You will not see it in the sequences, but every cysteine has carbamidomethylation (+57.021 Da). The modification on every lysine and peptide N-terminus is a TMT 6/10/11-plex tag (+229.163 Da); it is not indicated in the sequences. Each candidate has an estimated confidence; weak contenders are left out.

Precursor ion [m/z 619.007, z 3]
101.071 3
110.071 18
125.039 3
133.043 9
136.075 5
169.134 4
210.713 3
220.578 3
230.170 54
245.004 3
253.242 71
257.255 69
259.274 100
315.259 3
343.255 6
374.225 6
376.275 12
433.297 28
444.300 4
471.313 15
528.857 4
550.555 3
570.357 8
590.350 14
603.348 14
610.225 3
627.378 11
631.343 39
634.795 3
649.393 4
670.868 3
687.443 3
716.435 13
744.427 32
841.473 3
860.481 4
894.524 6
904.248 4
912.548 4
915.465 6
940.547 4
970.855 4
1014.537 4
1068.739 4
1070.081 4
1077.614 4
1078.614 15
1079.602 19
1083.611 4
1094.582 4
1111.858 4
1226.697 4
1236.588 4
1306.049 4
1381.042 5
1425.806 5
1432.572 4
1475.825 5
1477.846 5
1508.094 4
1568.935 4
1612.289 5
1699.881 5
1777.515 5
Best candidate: IQCLPVCQGHGK (prob. 50%); alternatively LQCIPVCQGHGK (prob. 50%)
Annotated peaks (best match): immonium Q at 101.071, immonium H at 110.071, immonium C(cam) at 133.043, intact tag at 230.170, a1 at 315.259, b1 at 343.255, y1 at 376.275, y2 at 433.297, b2 at 471.313, y3 at 570.357, a3 at 603.348, y4 at 627.378, b3 at 631.343, a4 at 716.435, b4 at 744.427, b5 at 841.473, a6 at 912.548, y6 at 915.465, b6 at 940.547, y7 at 1014.537

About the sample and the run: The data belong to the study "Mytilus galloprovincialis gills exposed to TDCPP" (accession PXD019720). Derived from Mytilus galloprovincialis. Recorded for this sample: run type: fraction series; material: gills; mixed conditions: control, solvent control (acetone) and TDCPP 10 µg/L at 7 and 28 days; extract: high pH reversed-phase peptide fraction; fraction: fraction 7. The digestion used trypsin. Acquisition was done on LTQ Orbitrap Elite.